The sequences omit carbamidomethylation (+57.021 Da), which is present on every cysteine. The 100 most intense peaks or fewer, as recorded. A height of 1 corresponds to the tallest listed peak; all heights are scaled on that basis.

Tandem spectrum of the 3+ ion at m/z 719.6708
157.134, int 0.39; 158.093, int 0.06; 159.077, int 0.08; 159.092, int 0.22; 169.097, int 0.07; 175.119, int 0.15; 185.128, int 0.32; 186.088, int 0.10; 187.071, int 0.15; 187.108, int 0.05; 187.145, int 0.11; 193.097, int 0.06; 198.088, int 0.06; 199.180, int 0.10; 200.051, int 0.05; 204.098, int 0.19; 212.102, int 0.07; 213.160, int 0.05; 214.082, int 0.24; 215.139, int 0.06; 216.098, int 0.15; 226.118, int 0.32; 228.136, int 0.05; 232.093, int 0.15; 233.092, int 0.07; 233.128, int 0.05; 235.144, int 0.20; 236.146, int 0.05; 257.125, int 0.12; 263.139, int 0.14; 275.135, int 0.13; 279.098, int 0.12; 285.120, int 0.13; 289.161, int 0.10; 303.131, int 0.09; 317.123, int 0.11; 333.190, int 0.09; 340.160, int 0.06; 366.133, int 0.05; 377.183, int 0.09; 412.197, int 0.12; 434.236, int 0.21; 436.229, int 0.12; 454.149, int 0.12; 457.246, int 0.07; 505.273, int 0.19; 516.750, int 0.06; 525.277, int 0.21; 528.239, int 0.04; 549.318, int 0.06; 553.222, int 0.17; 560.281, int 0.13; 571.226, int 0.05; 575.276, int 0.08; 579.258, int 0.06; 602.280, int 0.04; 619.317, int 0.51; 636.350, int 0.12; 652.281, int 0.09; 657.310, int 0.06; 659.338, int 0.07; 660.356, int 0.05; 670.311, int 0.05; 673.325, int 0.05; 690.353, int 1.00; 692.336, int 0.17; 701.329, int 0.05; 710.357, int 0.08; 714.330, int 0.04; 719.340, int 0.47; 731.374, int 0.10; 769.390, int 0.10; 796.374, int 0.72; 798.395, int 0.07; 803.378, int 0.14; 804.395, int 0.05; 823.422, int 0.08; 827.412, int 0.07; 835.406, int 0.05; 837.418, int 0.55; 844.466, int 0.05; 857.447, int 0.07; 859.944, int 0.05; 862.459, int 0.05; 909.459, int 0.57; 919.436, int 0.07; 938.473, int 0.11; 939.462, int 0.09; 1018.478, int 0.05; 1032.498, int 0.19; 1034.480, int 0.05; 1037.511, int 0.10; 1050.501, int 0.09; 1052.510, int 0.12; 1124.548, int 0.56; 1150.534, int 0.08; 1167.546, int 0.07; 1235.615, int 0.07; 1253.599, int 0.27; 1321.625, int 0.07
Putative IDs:
* SGSAPQWLYDNTFANATSAR - secure, 99%
Modified residues: none
Elemental formula: C94H137N27O32
Precursor error: -0.8 ppm
Bonds covered: 15 of 19
Precursor neutral mass: 2155.991 Da
Peak identities: 690.353 (y7), 837.418 (y8), 619.317 (y6), 214.082 (b3-18), 159.092 (imm W), 434.236 (y4), 505.273 (y5), 204.098 (a3), 232.093 (b3), 175.119 (y1), 216.098 (internal-GSA), 803.378 (internal-PQWLYD), 285.120 (b4-18), 275.135 (a4), 1052.510 (y10), 257.125 (internal-ANA), 412.197 (internal-PQW), 938.473 (y9), 333.190 (y3), 303.131 (b4), 575.276 (y11-18^2), 919.436 (y16-17^2), 827.412 (b8), 1167.546 (y11), 198.088 (internal-GSA-18), 158.093 (y1-17), 673.325 (y7-17), 602.280 (y6-17), 528.239 (b6), 714.330 (b7)

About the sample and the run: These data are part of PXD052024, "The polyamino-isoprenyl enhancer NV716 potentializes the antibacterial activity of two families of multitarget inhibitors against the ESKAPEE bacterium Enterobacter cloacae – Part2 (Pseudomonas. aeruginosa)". Sample species: Pseudomonas aeruginosa BWHPSA046. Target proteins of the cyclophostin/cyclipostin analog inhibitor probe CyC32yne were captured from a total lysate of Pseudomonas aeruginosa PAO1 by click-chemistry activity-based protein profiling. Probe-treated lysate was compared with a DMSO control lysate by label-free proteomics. The sample: strain: PAO1; material: total cell lysate; extract: streptavidin enrichment of desthiobiotin-clicked proteins. The enzyme used for digestion was trypsin. Analysis was carried out on Q Exactive Plus. Multiply charged fragments may be listed at their singly charged m/z, since the data were charge-deconvoluted.